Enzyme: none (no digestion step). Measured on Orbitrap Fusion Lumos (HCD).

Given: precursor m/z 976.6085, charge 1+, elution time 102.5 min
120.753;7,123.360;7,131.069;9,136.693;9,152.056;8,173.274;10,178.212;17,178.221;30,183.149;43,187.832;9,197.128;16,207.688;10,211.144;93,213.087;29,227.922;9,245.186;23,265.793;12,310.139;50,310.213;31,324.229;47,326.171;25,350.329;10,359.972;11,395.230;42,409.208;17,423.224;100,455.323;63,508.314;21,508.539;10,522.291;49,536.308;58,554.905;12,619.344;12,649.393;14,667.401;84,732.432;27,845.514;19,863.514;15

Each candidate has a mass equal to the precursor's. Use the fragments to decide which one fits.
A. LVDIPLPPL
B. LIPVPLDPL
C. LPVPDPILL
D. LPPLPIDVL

Choice C, LPVPDPILL. Count the b and y ions that match: 2 for A, 3 for B, 9 for C and 3 for D.

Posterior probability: 99%
What each peak is: 245.186 -> y_2, 455.323 -> y_4, 667.401 -> y_6, 211.144 -> b_2, 310.213 -> b_3, 522.291 -> b_5, 619.344 -> b_6, 732.432 -> b_7, 845.514 -> b_8, 649.393 -> y_6-H2O, 183.149 -> a_2, 197.128 -> int. PV, 213.087 -> int. PD, 310.139 -> int. PDP, 324.229 -> int. PIL, 326.171 -> int. DPI, 409.208 -> int. PVPD, 423.224 -> int. PDPI, 536.308 -> int. PDPIL